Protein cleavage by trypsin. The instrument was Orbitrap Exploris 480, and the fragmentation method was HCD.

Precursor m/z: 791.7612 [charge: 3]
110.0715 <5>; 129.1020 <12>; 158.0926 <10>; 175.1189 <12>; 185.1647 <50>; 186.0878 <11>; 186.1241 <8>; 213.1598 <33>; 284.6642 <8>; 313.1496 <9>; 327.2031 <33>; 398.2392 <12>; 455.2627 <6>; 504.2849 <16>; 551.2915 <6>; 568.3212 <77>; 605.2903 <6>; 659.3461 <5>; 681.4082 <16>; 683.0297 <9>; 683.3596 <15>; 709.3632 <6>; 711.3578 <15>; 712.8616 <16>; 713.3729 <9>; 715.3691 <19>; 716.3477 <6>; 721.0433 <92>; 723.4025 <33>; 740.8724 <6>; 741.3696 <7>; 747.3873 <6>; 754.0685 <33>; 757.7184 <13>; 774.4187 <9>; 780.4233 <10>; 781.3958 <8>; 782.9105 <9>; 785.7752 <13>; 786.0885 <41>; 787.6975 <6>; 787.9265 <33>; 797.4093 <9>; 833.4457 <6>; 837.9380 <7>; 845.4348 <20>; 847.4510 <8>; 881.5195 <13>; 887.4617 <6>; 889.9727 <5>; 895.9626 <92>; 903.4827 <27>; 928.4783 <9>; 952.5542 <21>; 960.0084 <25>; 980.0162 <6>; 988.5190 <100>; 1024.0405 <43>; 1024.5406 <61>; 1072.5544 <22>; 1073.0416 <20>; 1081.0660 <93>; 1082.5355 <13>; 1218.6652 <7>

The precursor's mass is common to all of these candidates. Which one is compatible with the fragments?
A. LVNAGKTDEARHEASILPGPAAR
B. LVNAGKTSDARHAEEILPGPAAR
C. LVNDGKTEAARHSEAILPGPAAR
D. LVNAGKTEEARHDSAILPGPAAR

Best fit: A
Matched b and y ion counts: 22 for A, 15 for B, 12 for C and 17 for D.

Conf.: 99%
Peak identities: y19++ at 988.5190; y21++ at 1081.0660; y21+++ at 721.0433; y17++ at 895.9626; y6 at 568.3212; y20++ iso1 at 1024.5406; a2 at 185.1647; y20++ at 1024.0405; precursor-NH3+++ at 786.0885; y22+++ at 754.0685; b2 at 213.1598; y14++ at 723.4025; y15++ at 787.9265; b3 at 327.2031; b17++ at 903.4827; y18++ at 960.0084; y21-NH3++ at 1072.5544; y10 at 952.5542; y16++ at 845.4348; y7 at 681.4082; y20+++ iso1 at 683.3596; b13++ at 711.3578; y9 at 881.5195; b4 at 398.2392; y1 at 175.1189; int(NA) at 186.0878; y1-NH3 at 158.0926; y20+++ at 683.0297; b9 at 928.4783; b15-H2O++ at 781.3958; y6++ at 284.6642; int(GK) at 186.1241; b16-H2O++ at 837.9380; y12 at 1218.6652; y17-NH3++ at 887.4617; y6-NH3 at 551.2915; b5 at 455.2627; y19-NH3++ at 980.0162; immonium H at 110.0715